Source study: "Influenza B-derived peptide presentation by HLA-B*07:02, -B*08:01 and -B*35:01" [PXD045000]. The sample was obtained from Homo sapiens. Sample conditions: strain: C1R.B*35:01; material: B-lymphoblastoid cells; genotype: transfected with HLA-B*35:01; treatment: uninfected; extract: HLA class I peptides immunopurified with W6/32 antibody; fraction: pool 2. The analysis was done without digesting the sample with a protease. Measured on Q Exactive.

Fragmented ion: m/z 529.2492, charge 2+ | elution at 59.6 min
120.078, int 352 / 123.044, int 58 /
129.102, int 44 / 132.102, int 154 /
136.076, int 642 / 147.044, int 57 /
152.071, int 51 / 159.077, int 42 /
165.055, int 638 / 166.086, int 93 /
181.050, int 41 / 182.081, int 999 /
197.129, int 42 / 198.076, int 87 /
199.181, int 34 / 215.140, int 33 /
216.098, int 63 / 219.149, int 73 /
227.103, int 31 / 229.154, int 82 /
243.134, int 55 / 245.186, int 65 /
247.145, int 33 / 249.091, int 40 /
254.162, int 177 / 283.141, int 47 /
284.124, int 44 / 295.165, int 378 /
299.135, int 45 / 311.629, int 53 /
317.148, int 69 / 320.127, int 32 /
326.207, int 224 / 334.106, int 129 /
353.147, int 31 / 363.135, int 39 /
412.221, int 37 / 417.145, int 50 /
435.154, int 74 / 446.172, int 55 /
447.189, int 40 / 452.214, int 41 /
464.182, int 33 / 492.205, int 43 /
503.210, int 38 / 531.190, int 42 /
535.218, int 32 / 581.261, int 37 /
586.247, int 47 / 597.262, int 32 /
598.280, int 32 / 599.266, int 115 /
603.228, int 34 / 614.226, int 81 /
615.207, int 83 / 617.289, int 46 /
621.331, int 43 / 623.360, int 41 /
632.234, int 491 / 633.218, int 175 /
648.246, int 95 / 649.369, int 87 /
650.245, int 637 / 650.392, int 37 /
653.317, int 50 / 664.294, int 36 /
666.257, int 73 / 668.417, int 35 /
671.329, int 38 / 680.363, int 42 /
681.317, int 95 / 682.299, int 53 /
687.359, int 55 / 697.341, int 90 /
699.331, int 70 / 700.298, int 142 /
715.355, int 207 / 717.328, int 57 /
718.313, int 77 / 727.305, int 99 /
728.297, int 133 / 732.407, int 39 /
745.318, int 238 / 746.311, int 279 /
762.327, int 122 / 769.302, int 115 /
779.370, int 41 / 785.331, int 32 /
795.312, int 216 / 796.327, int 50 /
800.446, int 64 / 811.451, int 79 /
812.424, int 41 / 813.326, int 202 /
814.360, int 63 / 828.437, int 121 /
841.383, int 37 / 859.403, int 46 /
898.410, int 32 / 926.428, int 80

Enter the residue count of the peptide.
9 residues.

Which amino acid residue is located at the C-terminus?
Tyrosine (Y)

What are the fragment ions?
182.081 -> y_1 +Y; 295.165 -> y_2 +L; 334.106 -> b_3 +DAM[Oxidation]; 435.154 -> b_4 +T; 650.245 -> b_6 +NT; 417.145 -> b_4-H2O; 531.190 -> b_5-H2O; 586.247 -> b_6-CH4SO; 632.234 -> b_6-H2O; 633.218 -> b_6-NH3; 699.331 -> b_7-CH4SO; 745.318 -> b_7-H2O; 159.077 -> a_2; 299.135 -> int TNT-H2O; 317.148 -> int TNT; 320.127 -> int AM[Oxidation]T; 363.135 -> int M[Oxidation]TN; 464.182 -> int M[Oxidation]TNT; 136.076 -> Y immonium

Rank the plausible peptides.
DAM[Oxidation]TNTLLY [0.99]

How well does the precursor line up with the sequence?
m/z (calc) = 529.2472; error = +3.9 ppm.

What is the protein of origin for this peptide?
ATP-dependent RNA helicase DHX29 (DHX29, Q7Z478), residues 143 to 151.

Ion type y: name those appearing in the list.
y1 and y2.

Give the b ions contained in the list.
b3, b4 and b6.